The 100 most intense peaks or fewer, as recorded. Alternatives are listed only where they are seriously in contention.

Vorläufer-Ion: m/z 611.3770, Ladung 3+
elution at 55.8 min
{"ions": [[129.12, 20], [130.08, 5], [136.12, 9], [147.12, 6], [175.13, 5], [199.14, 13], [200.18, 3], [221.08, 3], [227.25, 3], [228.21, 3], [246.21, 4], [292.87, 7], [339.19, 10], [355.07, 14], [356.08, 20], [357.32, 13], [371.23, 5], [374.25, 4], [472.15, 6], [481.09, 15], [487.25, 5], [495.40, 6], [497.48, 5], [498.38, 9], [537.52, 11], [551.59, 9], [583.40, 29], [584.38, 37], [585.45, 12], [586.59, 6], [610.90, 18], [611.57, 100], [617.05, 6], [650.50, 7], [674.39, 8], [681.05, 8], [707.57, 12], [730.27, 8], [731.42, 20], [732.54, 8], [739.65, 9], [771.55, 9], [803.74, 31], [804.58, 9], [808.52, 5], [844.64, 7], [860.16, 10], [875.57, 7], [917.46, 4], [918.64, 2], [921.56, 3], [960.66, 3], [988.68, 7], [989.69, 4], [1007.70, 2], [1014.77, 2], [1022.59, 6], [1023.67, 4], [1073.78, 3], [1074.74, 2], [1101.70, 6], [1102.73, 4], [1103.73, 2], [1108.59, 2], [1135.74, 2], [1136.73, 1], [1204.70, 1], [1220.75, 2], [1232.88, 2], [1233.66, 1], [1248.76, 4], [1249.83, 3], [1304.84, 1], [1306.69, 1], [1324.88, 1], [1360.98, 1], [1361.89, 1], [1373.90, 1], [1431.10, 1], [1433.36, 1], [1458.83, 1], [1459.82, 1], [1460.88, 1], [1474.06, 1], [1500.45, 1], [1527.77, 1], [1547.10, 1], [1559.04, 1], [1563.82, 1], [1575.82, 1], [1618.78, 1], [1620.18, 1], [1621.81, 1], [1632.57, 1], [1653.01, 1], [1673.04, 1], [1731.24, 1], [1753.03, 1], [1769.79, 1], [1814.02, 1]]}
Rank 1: LLKGRGVTYLFPIQVK
Confidence: very high
Theoretical neutral mass: 1831.1084 Da
Error: +0.4 ppm
Intensity explained: 45%
Cleavages seen: 12 of 15
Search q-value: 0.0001
Protein match: ATP-dependent RNA helicase DDX50 (DDX50, Q9BQ39)
Taxon: Homo sapiens
Precursor neutral mass: 1831.109 Da
Labelled peaks: 129.12 (y1-H2O), 136.12 (Y immonium), 147.12 (y1), 199.14 (a2), 227.25 (b2), 246.21 (y2), 292.87 (y5(2+)), 355.07 (b3), 356.08 (y3-H2O), 374.25 (y3), 487.25 (y4), 551.59 (b10(2+)), 584.38 (y5), 585.45 (y5 13C), 730.27 (b13(2+)), 731.42 (y6), 732.54 (y6 13C), 739.65 (y13(2+)), 803.74 (y14(2+)), 808.52 (b8-NH3), 844.64 (y7), 860.16 (y15(2+)), 988.68 (b9), 989.69 (b9 13C), 1007.70 (y8), 1101.70 (b10), 1102.73 (b10 13C), 1108.59 (y9), 1220.75 (a11), 1248.76 (b11), 1249.83 (b11 13C), 1458.83 (b13)

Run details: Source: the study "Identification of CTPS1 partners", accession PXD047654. Derived from Homo sapiens. Sample conditions: strain: HEK293T; material: cells; extract: GFP-Trap immunoprecipitate, on-bead tryptic digest. The digestion used trypsin. Fragmentation by HCD; spectra measured on Orbitrap Fusion. Fragment m/z values are accurate only to about 0.5.